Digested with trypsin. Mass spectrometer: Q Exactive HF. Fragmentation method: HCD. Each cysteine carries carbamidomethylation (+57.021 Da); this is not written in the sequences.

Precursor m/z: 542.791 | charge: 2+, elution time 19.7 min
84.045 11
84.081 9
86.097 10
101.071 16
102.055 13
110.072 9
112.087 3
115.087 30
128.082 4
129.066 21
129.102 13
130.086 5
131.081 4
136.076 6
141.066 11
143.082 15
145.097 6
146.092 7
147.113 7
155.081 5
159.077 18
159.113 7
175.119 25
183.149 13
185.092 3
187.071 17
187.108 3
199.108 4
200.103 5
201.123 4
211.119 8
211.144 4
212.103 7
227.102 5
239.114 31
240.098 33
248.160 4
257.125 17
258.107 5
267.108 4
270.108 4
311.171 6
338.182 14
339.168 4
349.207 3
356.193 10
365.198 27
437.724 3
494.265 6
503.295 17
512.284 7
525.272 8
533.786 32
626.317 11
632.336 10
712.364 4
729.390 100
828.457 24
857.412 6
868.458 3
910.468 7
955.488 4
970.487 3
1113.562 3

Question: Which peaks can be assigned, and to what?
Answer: imm(E-H2O) at 84.045, imm(L/I) at 86.097, a1 at 101.071, imm(E) at 102.055, imm(R-NH3) at 112.087, y1 at 175.119, PE-CO internal at 199.108, PE internal at 227.102, b2-H2O at 239.114, b2-NH3 at 240.098, b2 at 257.125, b3-H2O at 338.182, b3-NH3 at 339.168, b3 at 356.193, y6++ at 365.198, y4 at 503.295, p-H2O++ at 533.786, y5 at 632.336, y6-NH3 at 712.364, y6 at 729.390, y7 at 828.457, b8 at 910.468

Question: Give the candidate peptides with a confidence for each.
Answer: QQVPETNIR (99%)

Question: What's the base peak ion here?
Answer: m/z 729.390 is identified as y6, representing the last 6 residues (PETNIR), charge 1+.

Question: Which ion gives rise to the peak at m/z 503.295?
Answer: m/z 503.295 is assigned as y4, that is, the last 4 residues (TNIR), charge 1+.

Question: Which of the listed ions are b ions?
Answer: b2, b3 and b8.